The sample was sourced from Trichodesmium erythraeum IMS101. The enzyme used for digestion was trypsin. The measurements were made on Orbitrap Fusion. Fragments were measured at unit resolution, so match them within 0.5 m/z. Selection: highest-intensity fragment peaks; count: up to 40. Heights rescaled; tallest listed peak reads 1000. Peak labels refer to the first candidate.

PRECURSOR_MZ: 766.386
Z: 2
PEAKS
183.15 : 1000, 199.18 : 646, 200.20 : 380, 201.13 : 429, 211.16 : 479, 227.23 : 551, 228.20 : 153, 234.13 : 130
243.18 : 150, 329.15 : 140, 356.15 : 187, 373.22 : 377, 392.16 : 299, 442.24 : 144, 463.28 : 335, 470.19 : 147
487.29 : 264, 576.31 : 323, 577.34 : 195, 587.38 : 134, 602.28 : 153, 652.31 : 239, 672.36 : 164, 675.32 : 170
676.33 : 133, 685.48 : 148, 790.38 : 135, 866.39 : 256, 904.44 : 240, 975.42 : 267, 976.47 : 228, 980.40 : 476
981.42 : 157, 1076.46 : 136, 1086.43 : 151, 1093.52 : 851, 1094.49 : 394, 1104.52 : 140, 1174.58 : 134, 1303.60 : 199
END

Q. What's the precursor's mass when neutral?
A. The neutral mass is 1530.757 Da, from (m/z − 1.00728) × 2.

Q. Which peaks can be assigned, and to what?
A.
y3 +PEK	373.22
y4 +N	487.29
y5 +D	602.28
y7 +TY	866.39
y8 +N	980.40
y9 +L	1093.52
y11 +PI	1303.60
y11(2+)	652.31
y3-17	356.15
y4-17	470.19
y9-17	1076.46
b2-18	211.16
a2	201.13
y8 iso1	981.42
y9 iso1	1094.49

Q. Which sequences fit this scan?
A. EVPILNTYDNPEK (near certain)

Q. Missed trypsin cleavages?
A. No site was missed.

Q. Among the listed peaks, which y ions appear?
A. y3, y4, y5, y7, y8, y9 and y11.

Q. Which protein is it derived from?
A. ATP synthase gamma chain (atpG, Q112Z7), residues 132 to 144.

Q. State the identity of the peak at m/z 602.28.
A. m/z 602.28, ion y5, the last 5 residues (DNPEK), charge 1+.